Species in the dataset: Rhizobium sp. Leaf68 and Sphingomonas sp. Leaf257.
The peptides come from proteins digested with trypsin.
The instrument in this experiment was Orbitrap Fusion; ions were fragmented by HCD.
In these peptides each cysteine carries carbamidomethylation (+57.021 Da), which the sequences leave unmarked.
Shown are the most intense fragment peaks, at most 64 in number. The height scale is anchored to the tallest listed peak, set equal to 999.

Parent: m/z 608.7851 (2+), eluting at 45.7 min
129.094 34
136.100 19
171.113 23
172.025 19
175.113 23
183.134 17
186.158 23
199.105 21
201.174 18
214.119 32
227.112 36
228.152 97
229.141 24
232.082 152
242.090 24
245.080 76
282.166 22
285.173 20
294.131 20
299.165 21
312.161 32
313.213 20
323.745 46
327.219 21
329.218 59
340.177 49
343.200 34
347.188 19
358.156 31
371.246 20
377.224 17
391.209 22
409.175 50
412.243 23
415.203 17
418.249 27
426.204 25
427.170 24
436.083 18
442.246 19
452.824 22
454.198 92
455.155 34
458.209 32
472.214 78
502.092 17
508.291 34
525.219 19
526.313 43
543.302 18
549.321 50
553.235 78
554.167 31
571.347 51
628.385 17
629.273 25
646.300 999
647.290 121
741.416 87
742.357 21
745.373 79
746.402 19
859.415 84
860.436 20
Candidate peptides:
1) EDLNVPMADGR: 99%
Formula: C49H81N15O19S | Theoretical neutral mass: 1215.5554 Da | Matched intensity: 45% | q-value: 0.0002 | Protein: Phosphoglycerate kinase (pgk, A0ABU5LNN6) | Precursor neutral mass: 1215.556 Da | Stretches of unproven order: E1-D2, P6-G10
What each peak is: 175.113 is y(1), 646.300 is y(6), 745.373 is y(7), 859.415 is y(8), 245.080 is b(2), 358.156 is b(3), 472.214 is b(4), 629.273 is y(6)-17, 454.198 is b(4)-18, 214.119 is NV internal